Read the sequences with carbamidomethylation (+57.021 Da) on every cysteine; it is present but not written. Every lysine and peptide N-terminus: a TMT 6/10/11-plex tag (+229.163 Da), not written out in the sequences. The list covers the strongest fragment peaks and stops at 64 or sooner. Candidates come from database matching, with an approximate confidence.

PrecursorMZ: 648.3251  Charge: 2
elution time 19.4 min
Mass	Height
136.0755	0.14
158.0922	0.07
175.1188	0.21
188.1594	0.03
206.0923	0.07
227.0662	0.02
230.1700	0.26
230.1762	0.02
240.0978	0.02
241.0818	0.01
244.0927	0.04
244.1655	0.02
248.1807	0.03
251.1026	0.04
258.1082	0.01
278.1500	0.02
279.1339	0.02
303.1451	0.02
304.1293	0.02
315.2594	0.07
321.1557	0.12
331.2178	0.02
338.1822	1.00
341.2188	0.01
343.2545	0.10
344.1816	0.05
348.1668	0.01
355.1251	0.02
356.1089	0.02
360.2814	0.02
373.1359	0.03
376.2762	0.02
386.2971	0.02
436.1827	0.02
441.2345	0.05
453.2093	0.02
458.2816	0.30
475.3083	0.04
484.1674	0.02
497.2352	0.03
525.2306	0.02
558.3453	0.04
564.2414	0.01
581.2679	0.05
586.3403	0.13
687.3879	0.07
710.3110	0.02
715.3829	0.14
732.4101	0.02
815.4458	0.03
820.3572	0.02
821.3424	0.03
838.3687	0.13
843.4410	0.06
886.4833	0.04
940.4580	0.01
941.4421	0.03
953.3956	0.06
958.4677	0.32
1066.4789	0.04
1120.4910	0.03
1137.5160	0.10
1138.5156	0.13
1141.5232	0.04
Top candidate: LDQEQDYR - 99%
Modified residues: only the fixed ones; Backbone bonds with an ion: 7 of 7; Observed mass: 1294.636 Da; Order not fixed by the main ion series: none
Fragment assignments:
338.1822 → y2+
958.4677 → b6+
458.2816 → b2+
230.1700 → cleaved tag
175.1188 → y1+
715.3829 → b4+
136.0755 → imm. Y
838.3687 → y6+
586.3403 → b3+
321.1557 → y2-NH3+
343.2545 → b1+
158.0922 → y1-NH3+
315.2594 → a1+
687.3879 → a4+
843.4410 → b5+
953.3956 → y7+
581.2679 → y4+
244.0927 → internal DQ
558.3453 → a3+
941.4421 → b6-NH3+
821.3424 → y6-NH3+
815.4458 → a5+
373.1359 → internal DQE
436.1827 → y3-NH3+
355.1251 → internal DQE-H2O
820.3572 → y6-H2O+
240.0978 → internal QE-H2O
453.2093 → y3+
710.3110 → y5+
258.1082 → internal QE
564.2414 → y4-NH3+
940.4580 → b6-H2O+

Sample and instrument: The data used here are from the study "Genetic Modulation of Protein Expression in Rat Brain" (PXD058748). Sample: Rattus norvegicus. Sample details: material: whole brain. The proteins were cleaved with trypsin. Fragmentation was carried out by HCD, with Orbitrap Fusion as the instrument.